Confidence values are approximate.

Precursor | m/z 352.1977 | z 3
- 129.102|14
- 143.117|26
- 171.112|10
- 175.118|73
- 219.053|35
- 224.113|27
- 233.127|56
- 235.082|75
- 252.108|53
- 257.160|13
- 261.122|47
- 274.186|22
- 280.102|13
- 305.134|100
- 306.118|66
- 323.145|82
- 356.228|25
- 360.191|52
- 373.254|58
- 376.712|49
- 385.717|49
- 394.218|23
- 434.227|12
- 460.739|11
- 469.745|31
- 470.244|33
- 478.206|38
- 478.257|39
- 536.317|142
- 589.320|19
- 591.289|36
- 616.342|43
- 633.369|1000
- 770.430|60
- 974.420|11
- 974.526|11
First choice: VANHPYVVR (confidence 99%)
Theoretical neutral mass: 1053.5720 Da | Share of listed intensity explained: 80% | Backbone bonds with an ion: 8 of 8 | Protein match: SNF2 family chromodomain helicase-DNA-binding protein (SS50377_12970, V6M1F1) | Organism: Spironucleus salmonicida | Observed mass: 1053.571 Da | Order taken from the database: none
Peak assignments: 633.37 (y5), 536.32 (y4), 323.15 (internal-ANH), 175.12 (y1), 770.43 (y6), 373.25 (y3), 233.13 (internal-PY-CO), 252.11 (internal-NH), 360.19 (internal-PYV), 385.72 (y6++), 261.12 (internal-PY), 616.34 (y5-NH3), 478.26 (y8++), 470.24 (y8-NH3++ 13C), 469.75 (y8-NH3++), 224.11 (internal-NH-CO), 143.12 (a2), 356.23 (y3-NH3), 274.19 (y2), 257.16 (a3), 434.23 (y7-NH3++), 171.11 (b2)

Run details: The sample under study is from Spironucleus salmonicida. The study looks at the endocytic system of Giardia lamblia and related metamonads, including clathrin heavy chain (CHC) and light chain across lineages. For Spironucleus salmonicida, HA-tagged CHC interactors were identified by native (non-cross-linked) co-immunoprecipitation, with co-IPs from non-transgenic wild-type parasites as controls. Experimental condition: extract: native anti-HA co-immunoprecipitation eluate. The proteins had been digested by trypsin. The instrument was Orbitrap Fusion Lumos.